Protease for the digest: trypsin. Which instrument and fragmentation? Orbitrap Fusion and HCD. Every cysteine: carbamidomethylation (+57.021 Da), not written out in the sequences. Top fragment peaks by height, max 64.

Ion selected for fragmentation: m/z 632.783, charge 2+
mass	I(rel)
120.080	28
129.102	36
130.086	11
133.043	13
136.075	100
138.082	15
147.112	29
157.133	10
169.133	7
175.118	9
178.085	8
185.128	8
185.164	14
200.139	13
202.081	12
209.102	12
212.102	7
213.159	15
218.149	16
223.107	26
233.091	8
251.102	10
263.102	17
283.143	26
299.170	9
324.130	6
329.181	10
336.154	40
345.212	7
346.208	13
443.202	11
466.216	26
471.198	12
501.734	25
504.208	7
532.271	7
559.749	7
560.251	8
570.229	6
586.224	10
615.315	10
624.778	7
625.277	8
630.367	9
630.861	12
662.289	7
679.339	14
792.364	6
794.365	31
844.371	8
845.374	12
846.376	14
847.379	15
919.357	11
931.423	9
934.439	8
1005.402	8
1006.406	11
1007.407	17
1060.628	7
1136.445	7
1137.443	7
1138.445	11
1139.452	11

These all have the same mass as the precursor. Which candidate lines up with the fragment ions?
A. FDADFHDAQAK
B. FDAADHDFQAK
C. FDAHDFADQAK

C
The number of matched b and y ions is 9 for A, 8 for B and 13 for C.

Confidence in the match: firm
Fragment annotation:
147.112,y(1)
218.149,y(2)
346.208,y(3)
532.271,y(5)
679.339,y(6)
794.365,y(7)
931.423,y(8)
466.216,y(8)++
501.734,y(9)++
263.102,b(2)
471.198,b(4)
586.224,b(5)
919.357,b(8)
129.102,y(1)-H2O
130.086,y(1)-NH3
200.139,y(2)-H2O
329.181,y(3)-NH3
443.202,a(4)
324.130,int DAH
120.080,imm(F)